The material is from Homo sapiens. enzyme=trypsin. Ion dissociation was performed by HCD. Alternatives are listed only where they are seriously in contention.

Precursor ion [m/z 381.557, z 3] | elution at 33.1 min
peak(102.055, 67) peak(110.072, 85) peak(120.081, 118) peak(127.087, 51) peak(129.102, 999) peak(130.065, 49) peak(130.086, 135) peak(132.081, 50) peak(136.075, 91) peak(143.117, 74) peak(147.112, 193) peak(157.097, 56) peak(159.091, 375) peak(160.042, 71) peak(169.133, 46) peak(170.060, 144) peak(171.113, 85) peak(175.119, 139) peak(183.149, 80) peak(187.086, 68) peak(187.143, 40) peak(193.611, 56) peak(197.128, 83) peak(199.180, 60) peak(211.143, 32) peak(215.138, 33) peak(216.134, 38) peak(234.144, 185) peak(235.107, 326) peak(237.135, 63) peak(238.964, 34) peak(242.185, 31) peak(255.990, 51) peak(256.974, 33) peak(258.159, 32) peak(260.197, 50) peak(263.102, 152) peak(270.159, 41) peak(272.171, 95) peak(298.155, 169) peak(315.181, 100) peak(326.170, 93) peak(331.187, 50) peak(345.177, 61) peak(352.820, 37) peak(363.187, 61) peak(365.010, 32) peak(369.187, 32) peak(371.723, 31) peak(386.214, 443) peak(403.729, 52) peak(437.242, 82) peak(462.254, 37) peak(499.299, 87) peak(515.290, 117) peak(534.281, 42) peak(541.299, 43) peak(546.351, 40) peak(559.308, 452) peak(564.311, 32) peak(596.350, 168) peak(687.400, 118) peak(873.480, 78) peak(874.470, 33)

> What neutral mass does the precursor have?
Neutral mass = 3 × (m/z − 1.00728) = 1141.649 Da.

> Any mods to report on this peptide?
No, there is none to report.

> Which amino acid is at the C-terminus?
K, that is, lysine.

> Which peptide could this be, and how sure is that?
IGVWKPVESK
Probability correct: 0.99

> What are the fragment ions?
y1 at 147.112, y2 at 234.144, y3 at 363.187, y4 at 462.254, y5 at 559.308, y6 at 687.400, y7 at 873.480, y7^2 at 437.242, y9^2 at 515.290, b2 at 171.113, y1-H2O at 129.102, y1-NH3 at 130.086, y2-H2O at 216.134, y3-H2O at 345.177, y5-H2O at 541.299, a2 at 143.117, a3 at 242.185, internal PVE at 326.170, immonium E at 102.055, immonium W at 159.091

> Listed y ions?
y1, y2, y3, y4, y5, y6, y7 and y9.

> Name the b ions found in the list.
b2.